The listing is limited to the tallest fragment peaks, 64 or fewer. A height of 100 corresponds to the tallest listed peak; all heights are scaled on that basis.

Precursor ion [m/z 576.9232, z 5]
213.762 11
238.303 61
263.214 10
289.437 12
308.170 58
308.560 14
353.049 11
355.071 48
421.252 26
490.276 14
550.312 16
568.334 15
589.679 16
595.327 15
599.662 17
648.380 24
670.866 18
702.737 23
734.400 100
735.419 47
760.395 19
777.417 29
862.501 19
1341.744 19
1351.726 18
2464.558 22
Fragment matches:
| m/z | ion |
|---|---|
| 490.276 | y4 |
| 734.400 | y6 +PF |
| 862.501 | y7 +K |
| 670.866 | y11++ |
| 308.170 | b3 +GIH |
| 421.252 | b4 +L |
| 648.380 | b6 +IN |
| 777.417 | b7 +E |
| 760.395 | b7-NH3 |
Candidate sequences:
1) GIHLINEPVIFHAVFSMIKPFLTEK (90%)
Modified residues: none
Elemental formula: C138H214N32O33S
Monoisotopic mass: 2879.5772 Da
Error: +0.8 ppm
Share of listed intensity explained: 45%
Protein match: Alpha-tocopherol transfer protein (Ttpa, P41034)
Species: Rattus norvegicus

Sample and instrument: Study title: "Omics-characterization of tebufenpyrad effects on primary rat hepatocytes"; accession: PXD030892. This one is from Rattus norvegicus. The sample: treatment: vehicle (DMSO); dose: 0 µM (1% DMSO); time: 24 h. Proteins were subjected to digestion with trypsin. Instrument | Q Exactive.